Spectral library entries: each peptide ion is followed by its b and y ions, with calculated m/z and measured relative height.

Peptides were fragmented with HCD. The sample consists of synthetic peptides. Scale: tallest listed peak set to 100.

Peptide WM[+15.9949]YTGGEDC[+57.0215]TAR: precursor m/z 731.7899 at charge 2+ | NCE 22
175.119	4	y1
246.156	3	y2
334.122	76	b2
347.204	3	y3
483.701	1	y9(2+)
497.185	22	b3
507.234	9	y4
565.233	4	y10(2+)
598.233	12	b4
622.261	12	y5
638.750	11	y11(2+)
655.254	4	b5
712.276	1	b6
751.304	5	y6
808.325	14	y7
841.319	3	b7
865.347	39	y8
956.345	2	b8
966.395	41	y9
1129.458	100	y10
1276.493	6	y11
1288.461	1	b11

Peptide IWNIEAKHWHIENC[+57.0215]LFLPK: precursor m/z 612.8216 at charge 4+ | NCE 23
147.113	2	y1
244.166	10	y2
300.171	14	b2
357.250	2	y3
414.214	1	b3
476.923	4	b11(3+)
504.318	11	y4
519.937	8	b12(3+)
531.938	2	y12(3+)
557.951	3	b13(3+)
567.305	2	y9(2+)
574.636	1	y13(3+)
598.315	14	y14(3+)
611.295	7	b14(3+)
617.402	3	y5
641.330	3	y15(3+)
656.340	2	b5
658.338	4	b10(2+)
679.024	3	y16(3+)
717.039	99	y17(3+)
777.433	2	y6
779.065	93	y18(3+)
779.402	100	b12(2+)
797.403	5	y12(2+)
836.423	2	b13(2+)
861.451	2	y13(2+)
891.476	5	y7
916.438	9	b14(2+)
961.491	2	y15(2+)
972.981	4	b15(2+)
1020.518	2	y8
1046.515	5	b16(2+)

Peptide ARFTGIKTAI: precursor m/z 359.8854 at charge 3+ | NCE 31
132.102	52	y1
203.139	8	y2
228.146	53	b2
238.634	1	b4(2+)
267.145	1	b5(2+)
273.186	6	y5(2+)
304.187	4	y3
375.214	18	b3
387.735	2	b7(2+)
432.282	52	y4
438.259	28	b8(2+)
473.777	22	b9(2+)
476.262	10	b4
533.283	100	b5
545.366	4	y5
602.387	6	y6
646.367	66	b6
774.462	37	b7

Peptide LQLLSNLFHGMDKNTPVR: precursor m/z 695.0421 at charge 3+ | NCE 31
175.119	8	y1
242.150	89	b2
355.234	23	b3
371.240	6	y3
472.288	3	y4
509.261	1	y9(2+)
577.790	19	y10(2+)
586.331	5	y5
651.325	21	y11(2+)
707.867	7	y12(2+)
714.426	14	y6
764.888	10	y13(2+)
808.404	53	y14(2+)
829.453	4	y7
856.943	5	b15(2+)
864.946	54	y15(2+)
921.488	100	y16(2+)
960.493	4	y8
985.517	6	y17(2+)
1017.515	25	y9
1154.573	19	y10
1301.642	8	y11

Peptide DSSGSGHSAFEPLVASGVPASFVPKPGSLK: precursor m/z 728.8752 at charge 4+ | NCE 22
147.113	1	y1
203.066	1	b2
363.729	1	y7(2+)
409.908	1	y12(3+)
467.188	3	b10(2+)
501.303	2	y5
514.628	1	y16(3+)
531.710	13	b11(2+)
547.651	5	y17(3+)
580.236	33	b12(2+)
614.358	40	y12(2+)
617.696	59	y19(3+)
636.778	42	b13(2+)
660.710	3	y20(3+)
663.893	8	y13(2+)
686.312	56	b14(2+)
692.403	53	y14(2+)
721.831	30	b15(2+)
726.451	6	y7
735.919	73	y15(2+)
762.423	5	y23(3+)
765.347	12	b16(2+)
771.438	100	y16(2+)
786.301	4	b9
793.858	2	b17(2+)
820.972	37	y17(2+)
825.519	1	y8
843.392	3	b18(2+)
877.514	5	y18(2+)
904.145	1	y28(3+)
926.041	14	y19(2+)
933.370	6	b10
1062.412	28	b11
1227.710	5	y12
1272.549	9	b13
1371.618	1	b14

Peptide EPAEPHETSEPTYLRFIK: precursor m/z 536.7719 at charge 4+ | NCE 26
147.113	2	y1
227.103	1	b2
346.543	1	y8(3+)
420.261	1	y6(2+)
470.784	1	y7(2+)
489.712	1	b9(2+)
519.311	12	y8(2+)
540.951	12	y13(3+)
563.366	1	y4
573.302	100	y14(3+)
583.832	1	y9(2+)
616.316	4	y15(3+)
627.348	2	y10(2+)
639.995	17	y16(3+)
672.346	1	y17(3+)
676.450	1	y5
677.872	3	y11(2+)
742.393	10	y12(2+)
810.923	3	y13(2+)
839.514	2	y6
859.449	2	y14(2+)
940.561	1	y7
1037.614	2	y8